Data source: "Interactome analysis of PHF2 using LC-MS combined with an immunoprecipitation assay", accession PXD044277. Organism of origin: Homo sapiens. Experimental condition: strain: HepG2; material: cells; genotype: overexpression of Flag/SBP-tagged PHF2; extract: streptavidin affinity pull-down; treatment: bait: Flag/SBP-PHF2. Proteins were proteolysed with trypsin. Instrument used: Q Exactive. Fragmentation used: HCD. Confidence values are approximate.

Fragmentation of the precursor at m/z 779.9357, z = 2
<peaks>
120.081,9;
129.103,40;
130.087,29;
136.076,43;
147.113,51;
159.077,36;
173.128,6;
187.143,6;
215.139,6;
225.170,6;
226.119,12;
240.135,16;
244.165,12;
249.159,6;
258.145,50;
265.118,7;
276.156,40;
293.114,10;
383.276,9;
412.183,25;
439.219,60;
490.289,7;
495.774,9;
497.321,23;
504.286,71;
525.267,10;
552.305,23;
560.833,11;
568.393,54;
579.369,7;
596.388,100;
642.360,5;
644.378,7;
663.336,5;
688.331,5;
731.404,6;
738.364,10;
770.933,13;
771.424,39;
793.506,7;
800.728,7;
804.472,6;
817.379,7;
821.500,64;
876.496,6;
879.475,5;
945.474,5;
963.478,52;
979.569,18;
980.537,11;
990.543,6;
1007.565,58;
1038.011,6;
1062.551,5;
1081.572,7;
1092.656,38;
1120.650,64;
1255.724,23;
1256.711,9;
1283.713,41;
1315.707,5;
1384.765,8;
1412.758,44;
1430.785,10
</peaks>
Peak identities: y1 = 147.11, y2 = 276.16, y3 = 439.22, y4 = 552.31, y5 = 738.36, y7 = 963.48, y8 = 1062.55, b3 = 383.28, b4 = 497.32, b5 = 596.39, b7 = 821.50, b8 = 1007.57, b8 2+ = 504.29, b9 = 1120.65, b9 2+ = 560.83, b10 = 1283.71, b10 2+ = 642.36, b11 = 1412.76, y1-H2O = 129.10, y1-NH3 = 130.09, y2-H2O = 258.15, y7-H2O = 945.47, b7-NH3 = 804.47, b8-NH3 = 990.54, b8-NH3 2+ = 495.77, a5 = 568.39, a7 = 793.51, a8 = 979.57, a9 = 1092.66, a10 = 1255.72, a11 = 1384.77, p-H2O 2+ = 770.93, p-NH3 2+ = 771.42, internal PQ = 226.12, internal YE-CO = 265.12, internal YE = 293.11, internal PQE[+57.0215] = 412.18, internal PQE[+57.0215]L = 525.27, internal PQE[+57.0215]LY = 688.33, internal PQE[+57.0215]LYE = 817.38, immonium Y = 136.08
What it could be:
1) RILNVPQE[+57.0215]LYEK | 90%
Mods: carbamidomethylation on E8
Molecular formula: C70H115N19O21
Share of listed intensity explained: 85%
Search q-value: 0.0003
Protein match: Acetyl-CoA carboxylase 1 (ACACA, Q13085)
Species: Homo sapiens
Precursor neutral mass: 1557.857 Da
Residues whose order the peaks leave open: R1-L3, P6-Q7